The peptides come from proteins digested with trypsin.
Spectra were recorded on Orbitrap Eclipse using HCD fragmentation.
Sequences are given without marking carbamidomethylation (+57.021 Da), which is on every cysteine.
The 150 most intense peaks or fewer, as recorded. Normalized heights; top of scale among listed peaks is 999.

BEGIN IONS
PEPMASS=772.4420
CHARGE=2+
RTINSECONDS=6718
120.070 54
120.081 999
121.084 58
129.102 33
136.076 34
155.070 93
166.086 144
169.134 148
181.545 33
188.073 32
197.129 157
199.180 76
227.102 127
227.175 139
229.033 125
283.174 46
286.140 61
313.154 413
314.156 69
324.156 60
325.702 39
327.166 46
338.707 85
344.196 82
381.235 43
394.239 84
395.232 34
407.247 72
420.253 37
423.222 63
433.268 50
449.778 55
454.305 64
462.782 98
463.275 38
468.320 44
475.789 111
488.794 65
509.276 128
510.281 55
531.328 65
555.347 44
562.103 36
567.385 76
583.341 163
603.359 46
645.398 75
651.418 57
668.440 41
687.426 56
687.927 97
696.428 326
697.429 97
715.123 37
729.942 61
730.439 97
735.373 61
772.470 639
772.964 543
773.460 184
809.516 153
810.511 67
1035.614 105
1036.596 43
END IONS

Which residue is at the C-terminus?
The residue is phenylalanine (F).

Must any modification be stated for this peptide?
Modifications to report: none.

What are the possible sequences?
LLLAGVEIPEPVFF
ID confidence: secure, 99%

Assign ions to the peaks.
166.086 → y1
313.154 → y2
509.276 → y4
735.373 → y6
227.175 → b2
468.320 → b5
567.385 → b6
696.428 → b7
809.516 → b8
1035.614 → b10
199.180 → a2
169.134 → internal PV-CO
197.129 → internal PV
227.102 → internal PE
286.140 → internal GVE
324.156 → internal PEP
344.196 → internal PVF
423.222 → internal PEPV
120.081 → imm. F
121.084 → imm. F isotope
314.156 → y2 isotope
510.281 → y4 isotope
697.429 → b7 isotope

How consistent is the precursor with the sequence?
Calculated m/z 772.4422 implies an error of -0.2 ppm.